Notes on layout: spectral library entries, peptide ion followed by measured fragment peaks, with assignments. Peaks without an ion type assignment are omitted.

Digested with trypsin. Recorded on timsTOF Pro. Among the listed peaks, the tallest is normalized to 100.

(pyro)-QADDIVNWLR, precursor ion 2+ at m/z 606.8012
270.106; 3 = a3+
288.199; 3 = y2+
298.098; 6 = b3+
301.126; 2 = internal-NW
413.129; 29 = b4+
474.279; 5 = y3+
498.218; 16 = a5+
526.210; 5 = b5+
571.302; 5 = y4-NH3+
588.324; 71 = y4+
670.364; 3 = y5-NH3+
687.392; 100 = y5+
800.475; 15 = y6+
915.503; 11 = y7+
1013.489; 2 = y8-NH3+
Assignment confidence: near certain, 99%

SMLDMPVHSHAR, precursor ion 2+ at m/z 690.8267
360.156; 3 = internal-MLD
383.212; 3 = y3+
447.185; 14 = b4+
470.246; 10 = y4+
525.246; 10 = y9++
590.270; 4 = y5-NH3+
607.305; 11 = y5+
675.283; 2 = b6+
681.828; 4 = prec-H2O++
706.371; 2 = y6+
786.399; 12 = y7-NH3+
803.427; 100 = y7+
893.400; 3 = b8-H2O+
934.464; 23 = y8+
1032.473; 3 = y9-NH3+
1049.491; 8 = y9+
1162.575; 26 = y10+
1380.647; 70 = prec+
Assignment confidence: near certain, 99%